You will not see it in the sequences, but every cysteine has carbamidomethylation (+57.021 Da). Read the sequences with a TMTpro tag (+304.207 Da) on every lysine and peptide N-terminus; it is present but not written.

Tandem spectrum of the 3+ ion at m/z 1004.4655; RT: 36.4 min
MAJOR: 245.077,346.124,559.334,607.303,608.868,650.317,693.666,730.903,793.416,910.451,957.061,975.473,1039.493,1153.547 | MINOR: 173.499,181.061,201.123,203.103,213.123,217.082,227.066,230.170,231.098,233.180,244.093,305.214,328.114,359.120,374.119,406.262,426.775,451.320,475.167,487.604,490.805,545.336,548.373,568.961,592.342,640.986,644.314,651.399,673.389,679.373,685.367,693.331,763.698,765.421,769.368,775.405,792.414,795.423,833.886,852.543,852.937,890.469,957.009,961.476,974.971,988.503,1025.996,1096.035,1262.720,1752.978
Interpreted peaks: {"b2 +KD": 852.543, "b2 2+": 426.775, "b3 2+ +Q": 490.805, "b4 2+ +H": 559.334, "b5 2+ +V": 608.868, "b6 2+ +E": 673.389, "b7 2+ +D": 730.903, "b8 2+ +E": 795.423, "b9 2+ +D": 852.937, "b10 2+ +D": 910.451, "b11 2+ +E": 974.971, "b12 2+ +E": 1039.493, "b13 2+ +L": 1096.035, "b14 2+ +D": 1153.547, "y2-H2O": 244.093, "y2-NH3": 245.077, "y3-H2O": 359.120, "int(TED-H2O)": 328.114, "int(TED)": 346.124, "int(EDE)": 374.119, "int(TEDE)": 475.167, "intact tag": 305.214, "b11 2+ isotope": 975.473}
Potential peptides: {"KDQHVEDEDDEELDVTEDEN": "almost certain"}
PTMs: only the fixed ones
Theoretical neutral mass: 3010.3660 Da
Matched intensity: 38%
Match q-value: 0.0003
Neutral mass: 3010.375 Da
Residues whose order the peaks leave open: K1-D2, V15-N20

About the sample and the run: Derived from Rattus norvegicus. Sample details: material: whole brain. Cleavage enzyme: trypsin. Fragmentation was carried out by HCD, with Orbitrap Fusion as the instrument.